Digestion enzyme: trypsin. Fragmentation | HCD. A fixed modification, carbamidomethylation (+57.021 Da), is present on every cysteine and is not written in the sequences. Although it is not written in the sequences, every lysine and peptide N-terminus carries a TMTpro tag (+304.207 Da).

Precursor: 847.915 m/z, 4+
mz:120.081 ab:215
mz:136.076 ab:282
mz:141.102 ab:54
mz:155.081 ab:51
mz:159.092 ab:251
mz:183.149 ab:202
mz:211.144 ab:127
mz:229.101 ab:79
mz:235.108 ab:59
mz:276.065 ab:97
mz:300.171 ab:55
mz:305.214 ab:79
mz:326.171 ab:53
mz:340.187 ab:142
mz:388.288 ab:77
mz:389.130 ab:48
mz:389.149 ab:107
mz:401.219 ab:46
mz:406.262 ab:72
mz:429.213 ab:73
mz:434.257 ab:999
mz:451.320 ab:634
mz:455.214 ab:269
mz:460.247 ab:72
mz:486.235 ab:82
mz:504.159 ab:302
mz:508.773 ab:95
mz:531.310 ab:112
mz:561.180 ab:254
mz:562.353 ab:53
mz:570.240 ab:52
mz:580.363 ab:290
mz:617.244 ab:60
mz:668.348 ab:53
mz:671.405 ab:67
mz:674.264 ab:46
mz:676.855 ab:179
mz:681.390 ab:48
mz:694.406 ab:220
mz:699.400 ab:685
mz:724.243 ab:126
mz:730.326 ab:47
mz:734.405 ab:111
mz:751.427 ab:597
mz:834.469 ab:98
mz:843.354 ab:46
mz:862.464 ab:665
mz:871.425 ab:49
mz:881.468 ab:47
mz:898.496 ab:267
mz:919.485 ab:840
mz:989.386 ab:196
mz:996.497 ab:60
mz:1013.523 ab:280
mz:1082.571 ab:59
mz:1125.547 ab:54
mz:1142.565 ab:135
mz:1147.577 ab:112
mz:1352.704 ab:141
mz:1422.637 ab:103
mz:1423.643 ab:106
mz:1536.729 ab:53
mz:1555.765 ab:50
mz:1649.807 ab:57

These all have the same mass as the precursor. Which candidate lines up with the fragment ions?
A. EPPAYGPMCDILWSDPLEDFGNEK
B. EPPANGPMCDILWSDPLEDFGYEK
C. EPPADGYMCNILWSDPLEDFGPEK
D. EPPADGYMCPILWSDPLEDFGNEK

The answer is A. Count of matched b and y ions: 16 for A, 5 for B, 6 for C and 13 for D.

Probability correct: 99%
Fragment annotation: immonium F 120.08; immonium Y 136.08; GP internal 155.08; immonium W 159.09; PL-CO internal 183.15; PL internal 211.14; PM internal 229.10; AY internal 235.11; CD internal 276.07; LW internal 300.17; cleaved tag 305.21; DPL internal 326.17; PLE internal 340.19; PMC internal 389.13; CDI internal 389.15; a1+ 406.26; PPAY internal 429.21; b1+ 434.26; y1+ 451.32; DPLE internal 455.21; PPAYG internal 486.24; PMCD internal 504.16; b2+ 531.31; y2-H2O+ 562.35; y2+ 580.36; PMCDI internal 617.24; y9-NH3++ 668.35; a4+ 671.41; y9++ 676.86; b4-H2O+ 681.39; y3+ 694.41; b4+ 699.40; PMCDIL internal 730.33; y4-NH3+ 734.41; y4+ 751.43; a5+ 834.47; b5+ 862.46; y5-NH3+ 881.47; y5+ 898.50; b6+ 919.49; y6-NH3+ 996.50; y6+ 1013.52; y7-NH3+ 1125.55; y7+ 1142.57; b8+ 1147.58; y9+ 1352.70; b10+ 1422.64; b10+ isotope 1423.64